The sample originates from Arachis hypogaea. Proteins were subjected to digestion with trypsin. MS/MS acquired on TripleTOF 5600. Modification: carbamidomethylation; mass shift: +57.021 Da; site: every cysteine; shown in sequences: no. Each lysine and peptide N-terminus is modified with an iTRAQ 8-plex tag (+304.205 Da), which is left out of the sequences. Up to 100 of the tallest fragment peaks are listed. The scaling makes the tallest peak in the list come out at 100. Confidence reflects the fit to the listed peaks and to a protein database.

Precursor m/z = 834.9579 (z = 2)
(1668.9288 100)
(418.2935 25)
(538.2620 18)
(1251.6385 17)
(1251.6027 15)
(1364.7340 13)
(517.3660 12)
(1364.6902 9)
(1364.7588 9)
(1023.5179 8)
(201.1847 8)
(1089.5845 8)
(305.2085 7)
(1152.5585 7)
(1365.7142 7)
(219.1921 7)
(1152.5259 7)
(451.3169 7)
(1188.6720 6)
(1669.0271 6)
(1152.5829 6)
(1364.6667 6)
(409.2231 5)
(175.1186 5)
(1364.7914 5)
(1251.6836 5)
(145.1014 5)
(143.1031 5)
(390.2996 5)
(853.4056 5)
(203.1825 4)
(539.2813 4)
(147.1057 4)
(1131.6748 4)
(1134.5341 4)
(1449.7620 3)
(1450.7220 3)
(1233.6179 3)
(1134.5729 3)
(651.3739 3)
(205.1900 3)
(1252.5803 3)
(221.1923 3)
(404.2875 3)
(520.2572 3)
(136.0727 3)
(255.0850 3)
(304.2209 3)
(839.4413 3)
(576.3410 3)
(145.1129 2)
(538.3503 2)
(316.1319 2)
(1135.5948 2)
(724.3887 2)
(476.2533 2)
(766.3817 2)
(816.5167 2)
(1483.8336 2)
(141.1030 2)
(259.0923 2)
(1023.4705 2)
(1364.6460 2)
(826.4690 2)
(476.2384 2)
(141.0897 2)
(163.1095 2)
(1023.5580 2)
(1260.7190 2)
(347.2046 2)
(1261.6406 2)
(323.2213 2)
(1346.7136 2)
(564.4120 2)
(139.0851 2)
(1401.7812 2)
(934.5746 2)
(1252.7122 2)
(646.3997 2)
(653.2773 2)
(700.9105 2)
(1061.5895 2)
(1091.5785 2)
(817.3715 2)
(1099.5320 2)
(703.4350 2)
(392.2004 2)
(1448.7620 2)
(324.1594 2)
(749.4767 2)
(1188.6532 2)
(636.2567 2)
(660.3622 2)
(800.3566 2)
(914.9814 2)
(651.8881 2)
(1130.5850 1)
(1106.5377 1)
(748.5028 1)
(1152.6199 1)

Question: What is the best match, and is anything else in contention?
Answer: IVQ[Deamidated]GLSIDEFSR [0.99]

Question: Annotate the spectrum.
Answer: 1668.9288 precursor | 418.2935 b1 | 538.2620 y4 | 1251.6385 y11 | 517.3660 b2 | 1023.5179 y9 | 1152.5585 y10 | 409.2231 y3 | 175.1186 y1 | 390.2996 a1 | 853.4056 y7 | 1131.6748 b8 | 1134.5341 y10-H2O | 1233.6179 y11-H2O | 520.2572 y4-H2O | 766.3817 y6 | 816.5167 b5 | 1260.7190 b9 | 646.3997 b3 | 653.2773 y5 | 703.4350 b4 | 392.2004 y3-NH3 | 636.2567 y5-NH3

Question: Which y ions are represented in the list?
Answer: y1, y3, y4, y5, y6, y7, y9, y10 and y11.

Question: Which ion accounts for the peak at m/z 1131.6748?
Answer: m/z 1131.6748 is identified as b8, representing the first 8 residues (IVQGLSID), charge 1+.